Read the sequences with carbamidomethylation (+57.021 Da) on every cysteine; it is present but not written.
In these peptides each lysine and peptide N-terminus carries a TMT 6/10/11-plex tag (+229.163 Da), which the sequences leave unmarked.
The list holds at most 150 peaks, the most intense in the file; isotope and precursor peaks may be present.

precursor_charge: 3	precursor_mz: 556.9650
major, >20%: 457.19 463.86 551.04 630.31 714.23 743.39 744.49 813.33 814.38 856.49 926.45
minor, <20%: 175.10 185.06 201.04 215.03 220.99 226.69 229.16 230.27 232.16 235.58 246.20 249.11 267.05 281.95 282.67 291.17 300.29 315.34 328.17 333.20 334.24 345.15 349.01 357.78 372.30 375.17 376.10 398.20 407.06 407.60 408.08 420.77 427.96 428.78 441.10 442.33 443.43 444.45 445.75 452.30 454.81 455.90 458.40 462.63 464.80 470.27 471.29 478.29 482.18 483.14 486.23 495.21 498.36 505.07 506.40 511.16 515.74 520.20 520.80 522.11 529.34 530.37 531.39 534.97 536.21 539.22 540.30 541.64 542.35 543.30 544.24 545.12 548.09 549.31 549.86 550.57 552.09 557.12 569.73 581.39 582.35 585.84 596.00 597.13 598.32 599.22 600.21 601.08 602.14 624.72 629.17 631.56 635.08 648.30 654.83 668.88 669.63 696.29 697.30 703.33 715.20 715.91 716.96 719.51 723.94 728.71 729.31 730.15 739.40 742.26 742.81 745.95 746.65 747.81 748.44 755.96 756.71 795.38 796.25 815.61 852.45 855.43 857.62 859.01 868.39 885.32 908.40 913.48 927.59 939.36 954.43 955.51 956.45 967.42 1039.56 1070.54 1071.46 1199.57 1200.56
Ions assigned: 232.16 (y2), 333.20 (y3), 470.27 (y4), 235.58 (y4++), 599.22 (y5), 714.23 (y6), 357.78 (y6++), 813.33 (y7), 407.06 (y7++), 926.45 (y8), 463.86 (y8++), 520.20 (y9++), 531.39 (b3), 630.31 (b4), 743.39 (b5), 372.30 (b5++), 856.49 (b6), 428.78 (b6++), 955.51 (b7), 478.29 (b7++), 1070.54 (b8), 1199.57 (b9), 668.88 (b10++), 719.51 (b11++), 696.29 (y6-H2O), 795.38 (y7-H2O), 551.04 (parent-H2O+++), 471.29 (y4 M+1), 715.20 (y6 M+1), 744.49 (b5 M+1), 796.25 (y7-H2O M+1), 814.38 (y7 M+1), 857.62 (b6 M+1), 927.59 (y8 M+1), 956.45 (b7 M+1), 1071.46 (b8 M+1), 1200.56 (b9 M+1)
Suggested sequence: DGEVIIVDEHTGR, 0.99
PTMs: only the fixed ones
Theoretical neutral mass: 1667.8682 Da
Matched intensity: 69%
Protein match: Protein translocase subunit SecA (secA, Q8X996)
Residues: 330-342
Taxon: Escherichia coli
Measured neutral mass: 1667.873 Da
Stretches of unproven order: D1-E3, G12-R13

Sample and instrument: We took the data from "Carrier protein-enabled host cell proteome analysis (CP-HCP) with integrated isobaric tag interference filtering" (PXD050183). Source species: Escherichia coli. Sample details: strain: DH5-alpha; material: cell lysate digest; medium: LB broth. Proteins were subjected to digestion with trypsin. Setup: Orbitrap Fusion, CID. Fragment m/z values are accurate only to about 0.5.